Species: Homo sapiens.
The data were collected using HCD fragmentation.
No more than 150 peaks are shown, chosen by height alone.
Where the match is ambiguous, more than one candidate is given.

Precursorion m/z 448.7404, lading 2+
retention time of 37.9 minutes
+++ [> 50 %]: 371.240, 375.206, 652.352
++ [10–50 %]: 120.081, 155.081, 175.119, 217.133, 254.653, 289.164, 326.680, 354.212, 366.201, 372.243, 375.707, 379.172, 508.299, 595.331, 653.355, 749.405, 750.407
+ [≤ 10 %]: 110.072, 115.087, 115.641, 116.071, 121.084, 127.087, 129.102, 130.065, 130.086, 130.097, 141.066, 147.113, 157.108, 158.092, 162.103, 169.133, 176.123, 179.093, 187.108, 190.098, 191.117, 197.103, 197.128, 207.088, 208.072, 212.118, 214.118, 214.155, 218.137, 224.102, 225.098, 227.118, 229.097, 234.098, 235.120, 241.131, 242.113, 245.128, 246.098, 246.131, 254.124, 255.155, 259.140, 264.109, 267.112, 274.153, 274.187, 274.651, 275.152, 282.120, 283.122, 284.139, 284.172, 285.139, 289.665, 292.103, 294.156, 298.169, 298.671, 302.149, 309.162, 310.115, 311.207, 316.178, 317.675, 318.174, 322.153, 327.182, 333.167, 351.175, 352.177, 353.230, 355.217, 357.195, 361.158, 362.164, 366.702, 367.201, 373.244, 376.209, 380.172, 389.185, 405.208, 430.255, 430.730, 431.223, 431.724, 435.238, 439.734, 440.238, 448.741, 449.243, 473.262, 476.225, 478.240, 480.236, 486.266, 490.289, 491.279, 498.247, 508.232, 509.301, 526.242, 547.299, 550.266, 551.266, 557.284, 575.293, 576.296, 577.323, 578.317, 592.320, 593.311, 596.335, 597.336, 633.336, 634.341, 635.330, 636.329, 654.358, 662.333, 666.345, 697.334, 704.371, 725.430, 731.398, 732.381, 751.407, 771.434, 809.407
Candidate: FPGSHPVR, probability 0.99
Modified residues: none
Molecular formula: C41H61N13O10
Calculated mass: 895.4664 Da
Mass error: -0.2 ppm
From protein: Histone-lysine N-methyltransferase SMYD3 (SMYD3, Q9H7B4)
Residues: 362-369
Organism: Homo sapiens
Order not fixed by the main ion series: none
Interpreted peaks: 110.072 [H immonium] | 120.081 [F immonium] | 121.084 [F immonium 13C] | 127.087 [int(PG-CO)] | 155.081 [int(PG)] | 157.108 [y1-H2O] | 158.092 [y1-NH3] | 169.133 [int(PV-CO)] | 175.119 [y1] | 176.123 [y1 13C] | 197.103 [int(SH-CO)] | 197.128 [int(PV)] | 207.088 [int(SH-H2O)] | 217.133 [a2] | 218.137 [a2 13C] | 224.102 [int(PGS-H2O)] | 225.098 [int(SH)] | 227.118 [b2-H2O] | 235.120 [int(HP)] | 242.113 [int(PGS)] | 245.128 [b2] | 246.131 [b2 13C] | 254.653 [y4^2] | 255.155 [y4^2 13C] | 264.109 [int(GSH-H2O)] | 274.153 [a3] | 274.187 [y2] | 282.120 [int(GSH)] | 283.122 [int(GSH) 13C] | 284.139 [b3-H2O] | 285.139 [b3-H2O 13C] | 289.164 [y5-H2O^2] | 289.665 [y5-H2O^2 13C] | 298.169 [y5^2] | 298.671 [y5^2 13C] | 302.149 [b3] | 317.675 [y6-H2O^2] | 318.174 [y6-H2O^2 13C] | 322.153 [int(SHP)] | 326.680 [y6^2] | 327.182 [y6^2 13C] | 353.230 [y3-H2O] | 354.212 [y3-NH3] | 355.217 [y3-NH3 13C] | 366.201 [y7-H2O^2] | 366.702 [y7-H2O^2 13C] | 367.201 [y7-H2O^2 13C2] | 371.240 [y3] | 372.243 [y3 13C] | 373.244 [y3 13C2] | 375.206 [y7^2] | 375.707 [y7^2 13C] | 376.209 [y7^2 13C2] | 379.172 [int(PGSH)] | 380.172 [int(PGSH) 13C] | 389.185 [b4] | 439.734 [prec-H2O^2] | 440.238 [prec-H2O^2 13C] | 448.741 [prec^2] | 449.243 [prec^2 13C] | 476.225 [int(PGSHP)] | 490.289 [y4-H2O] | 498.247 [a5] | 508.232 [b5-H2O] | 508.299 [y4] | 509.301 [y4 13C] | 526.242 [b5] | 575.293 [int(PGSHPV)] | 576.296 [int(PGSHPV) 13C] | 577.323 [y5-H2O] | 595.331 [y5] | 596.335 [y5 13C] | 597.336 [y5 13C2] | 634.341 [y6-H2O] | 635.330 [y6-NH3] | 636.329 [y6-NH3 13C] | 652.352 [y6] | 653.355 [y6 13C] | 654.358 [y6 13C2] | 731.398 [y7-H2O] | 732.381 [y7-NH3] | 749.405 [y7] | 750.407 [y7 13C] | 751.407 [y7 13C2]